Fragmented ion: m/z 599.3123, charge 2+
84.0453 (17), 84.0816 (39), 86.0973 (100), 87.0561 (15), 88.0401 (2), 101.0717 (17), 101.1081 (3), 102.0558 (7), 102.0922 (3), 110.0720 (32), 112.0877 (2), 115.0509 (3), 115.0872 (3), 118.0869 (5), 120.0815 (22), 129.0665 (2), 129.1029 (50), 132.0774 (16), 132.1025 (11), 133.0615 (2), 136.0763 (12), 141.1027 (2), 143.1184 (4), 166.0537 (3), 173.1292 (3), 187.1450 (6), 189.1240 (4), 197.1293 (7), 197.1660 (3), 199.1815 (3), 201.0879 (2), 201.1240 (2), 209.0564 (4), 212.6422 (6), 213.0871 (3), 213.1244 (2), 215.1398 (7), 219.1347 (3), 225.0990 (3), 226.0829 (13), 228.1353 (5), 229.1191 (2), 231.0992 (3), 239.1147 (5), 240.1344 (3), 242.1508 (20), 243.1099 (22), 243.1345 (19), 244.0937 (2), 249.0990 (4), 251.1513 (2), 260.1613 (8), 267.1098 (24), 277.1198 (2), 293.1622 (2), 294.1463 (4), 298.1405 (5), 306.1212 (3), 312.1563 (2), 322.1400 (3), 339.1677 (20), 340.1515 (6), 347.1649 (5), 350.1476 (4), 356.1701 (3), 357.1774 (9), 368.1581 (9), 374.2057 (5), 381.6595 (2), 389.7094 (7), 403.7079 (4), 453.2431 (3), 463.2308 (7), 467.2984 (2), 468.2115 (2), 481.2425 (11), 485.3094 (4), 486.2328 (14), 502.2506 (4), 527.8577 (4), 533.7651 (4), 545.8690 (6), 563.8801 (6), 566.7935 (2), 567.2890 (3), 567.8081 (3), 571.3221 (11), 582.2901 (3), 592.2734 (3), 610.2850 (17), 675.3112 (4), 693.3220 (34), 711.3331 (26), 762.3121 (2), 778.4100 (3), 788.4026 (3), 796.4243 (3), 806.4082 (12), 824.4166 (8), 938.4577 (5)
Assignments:
imm. E-H2O: 84.0453
imm. L/I: 86.0973
imm. N: 87.0561
imm. Q: 101.0717
imm. E: 102.0558
imm. H: 110.0720
y1: 132.1025
int TI-CO: 187.1450
int TI-H2O: 197.1293
int ET-H2O: 213.0871
int TI: 215.1398
int IN: 228.1353
int ET: 231.0992
a2: 239.1147
y2-H2O: 242.1508
int NQ: 243.1099
y2-NH3: 243.1345
b2-H2O: 249.0990
y2: 260.1613
b2: 267.1098
b6-H2O(2+): 347.1649
b3-H2O: 350.1476
b6(2+): 356.1701
y3-NH3: 357.1774
b3: 368.1581
y3: 374.2057
b7-H2O(2+): 403.7079
b4-H2O: 463.2308
b4: 481.2425
b9(2+): 533.7651
a5: 582.2901
b5-H2O: 592.2734
b5: 610.2850
b6-H2O: 693.3220
b6: 711.3331
a7: 796.4243
b7-H2O: 806.4082
b7: 824.4166
b8: 938.4577
Peptide call: HETIETINQL - near certain
Modifications: none
Error: +5.3 ppm
Share of listed intensity explained: 58%
Bonds covered: 8 of 9
Protein's organism: Homo sapiens

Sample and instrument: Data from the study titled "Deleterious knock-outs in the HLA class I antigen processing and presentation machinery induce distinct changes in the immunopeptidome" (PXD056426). Taxon: Homo sapiens. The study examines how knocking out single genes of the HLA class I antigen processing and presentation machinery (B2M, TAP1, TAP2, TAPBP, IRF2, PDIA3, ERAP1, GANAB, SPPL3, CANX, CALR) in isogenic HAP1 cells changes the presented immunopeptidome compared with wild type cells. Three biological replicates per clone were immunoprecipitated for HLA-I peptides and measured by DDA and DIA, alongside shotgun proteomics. Note that the peptides were measured with no protease digestion. Instrument and fragmentation method: Q Exactive HF, HCD.